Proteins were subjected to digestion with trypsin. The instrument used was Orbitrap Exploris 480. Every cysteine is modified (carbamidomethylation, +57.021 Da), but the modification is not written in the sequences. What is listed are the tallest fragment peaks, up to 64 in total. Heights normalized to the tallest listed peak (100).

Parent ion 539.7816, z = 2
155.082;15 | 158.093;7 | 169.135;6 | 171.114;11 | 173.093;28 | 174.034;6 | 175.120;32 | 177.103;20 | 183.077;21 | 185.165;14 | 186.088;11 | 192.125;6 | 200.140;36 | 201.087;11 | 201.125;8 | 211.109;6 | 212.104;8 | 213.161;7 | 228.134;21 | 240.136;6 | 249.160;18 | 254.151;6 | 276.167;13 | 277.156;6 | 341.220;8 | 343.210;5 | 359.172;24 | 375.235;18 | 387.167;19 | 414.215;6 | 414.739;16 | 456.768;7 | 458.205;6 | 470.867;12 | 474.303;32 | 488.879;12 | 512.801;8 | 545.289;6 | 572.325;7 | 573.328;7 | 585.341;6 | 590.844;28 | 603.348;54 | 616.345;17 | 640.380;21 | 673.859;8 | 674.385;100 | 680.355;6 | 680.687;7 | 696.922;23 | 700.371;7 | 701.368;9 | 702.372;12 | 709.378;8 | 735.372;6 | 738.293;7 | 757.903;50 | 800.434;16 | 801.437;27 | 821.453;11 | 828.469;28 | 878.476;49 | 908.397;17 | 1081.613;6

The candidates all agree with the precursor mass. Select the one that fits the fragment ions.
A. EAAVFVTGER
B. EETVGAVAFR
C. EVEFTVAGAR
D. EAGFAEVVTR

The answer is D. Count the b and y ions that match: 3 for A, 1 for B, 1 for C and 9 for D.

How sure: very strong
Peak annotations: 175.120 y1, 276.167 y2, 375.235 y3, 474.303 y4, 603.348 y5, 674.385 y6, 821.453 y7, 878.476 y8, 201.087 b2, 158.093 y1-NH3, 585.341 y5-H2O, 183.077 b2-H2O, 387.167 b4-H2O, 458.205 b5-H2O, 173.093 a2